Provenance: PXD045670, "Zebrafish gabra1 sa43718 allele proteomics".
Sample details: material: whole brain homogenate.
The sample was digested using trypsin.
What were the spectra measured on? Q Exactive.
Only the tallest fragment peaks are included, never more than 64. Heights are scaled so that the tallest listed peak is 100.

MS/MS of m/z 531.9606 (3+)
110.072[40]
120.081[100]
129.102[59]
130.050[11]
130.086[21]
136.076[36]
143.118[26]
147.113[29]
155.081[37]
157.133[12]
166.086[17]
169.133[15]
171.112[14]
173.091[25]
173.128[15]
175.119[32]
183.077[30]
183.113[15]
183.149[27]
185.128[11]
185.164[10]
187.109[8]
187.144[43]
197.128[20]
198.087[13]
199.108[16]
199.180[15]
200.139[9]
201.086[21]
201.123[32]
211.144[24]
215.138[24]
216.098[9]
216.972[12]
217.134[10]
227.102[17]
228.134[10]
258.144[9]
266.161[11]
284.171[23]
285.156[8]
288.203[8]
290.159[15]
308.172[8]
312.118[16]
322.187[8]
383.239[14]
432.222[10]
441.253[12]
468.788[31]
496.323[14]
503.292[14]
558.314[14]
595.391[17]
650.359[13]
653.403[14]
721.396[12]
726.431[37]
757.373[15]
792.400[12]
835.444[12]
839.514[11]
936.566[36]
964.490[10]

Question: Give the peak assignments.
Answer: 129.102 -> y1-H2O | 110.072 -> Imm-H | 726.431 -> y6 | 936.566 -> y8 | 468.788 -> y8++ | 183.077 -> b2-H2O | 147.113 -> y1 | 173.091 -> a2 | 284.171 -> y2 | 201.086 -> b2 | 130.086 -> y1-NH3 | 595.391 -> y5 | 312.118 -> b3-H2O | 496.323 -> y4 | 653.403 -> PLMVIV internal | 383.239 -> y3 | 198.087 -> ASG-H2O internal | 441.253 -> PLMV internal | 266.161 -> y2-H2O | 839.514 -> y7 | 216.098 -> ASG internal | 258.144 -> SGL internal

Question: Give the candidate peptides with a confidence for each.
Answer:
- EAEASGLPLMVIVHK: 99%

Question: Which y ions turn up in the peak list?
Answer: y1, y2, y3, y4, y5, y6, y7 and y8.